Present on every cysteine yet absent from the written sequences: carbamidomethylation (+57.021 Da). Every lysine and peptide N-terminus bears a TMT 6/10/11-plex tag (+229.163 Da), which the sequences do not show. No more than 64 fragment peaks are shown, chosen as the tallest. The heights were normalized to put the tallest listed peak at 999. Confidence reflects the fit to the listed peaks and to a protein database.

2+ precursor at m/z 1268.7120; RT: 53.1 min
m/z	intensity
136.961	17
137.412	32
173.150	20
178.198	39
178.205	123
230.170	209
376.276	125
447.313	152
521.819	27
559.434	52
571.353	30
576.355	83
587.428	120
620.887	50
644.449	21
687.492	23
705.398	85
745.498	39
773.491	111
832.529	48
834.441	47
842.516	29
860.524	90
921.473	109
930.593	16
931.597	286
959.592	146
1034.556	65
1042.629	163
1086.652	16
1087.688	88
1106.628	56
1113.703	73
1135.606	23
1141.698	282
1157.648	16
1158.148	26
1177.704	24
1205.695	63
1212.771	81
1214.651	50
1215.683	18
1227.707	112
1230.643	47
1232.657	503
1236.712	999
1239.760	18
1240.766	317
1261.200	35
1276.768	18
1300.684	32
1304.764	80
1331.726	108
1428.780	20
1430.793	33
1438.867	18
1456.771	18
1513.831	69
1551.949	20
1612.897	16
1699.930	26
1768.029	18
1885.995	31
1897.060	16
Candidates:
* KGESVM[Oxidation]VVPTLSEEEAK [99%]
Modifications: oxidation on M6
Share of listed intensity explained: 83%
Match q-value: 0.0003
Organism: Mus musculus
Observed mass: 2535.409 Da
Order not fixed by the main ion series: none
Fragment assignments:
y1	376.276
y2	447.313
y3	576.355
y4	705.398
y5	834.441
y6	921.473
y7	1034.556
y8	1135.606
y9	1232.657
y10	1331.726
y11	1430.793
b1	587.428
b2	644.449
b3	773.491
b4	860.524
b5	959.592
b6	1106.628
b7	1205.695
b8	1304.764
y9-H2O	1214.651
y12-CH4SO	1513.831
y13-CH4SO	1612.897
y14-CH4SO	1699.930
y16-CH4SO	1885.995
b4-H2O	842.516
b6-CH4SO	1042.629
b7-CH4SO	1141.698
b8-CH4SO	1240.766
b10-CH4SO	1438.867
b11-CH4SO	1551.949
b13-CH4SO	1768.029
b14-CH4SO	1897.060
a1	559.434
a3	745.498
a4	832.529
a5	931.597
a7	1177.704
a8	1276.768
precursor-CH4SO 2+	1236.712
cleaved tag	230.170

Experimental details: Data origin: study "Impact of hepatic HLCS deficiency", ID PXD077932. Source organism: Mus musculus. Experimental condition: run type: fraction series; material: liver; genotype: Hlcs floxed; time: 24 h fasted; tmt mix: eGFP-injected control and iCre-injected Hlcs liver knockout; fraction: 3. The proteins had been digested by trypsin. The mass spectrometer used was Orbitrap Fusion Lumos, with HCD as the fragmentation method.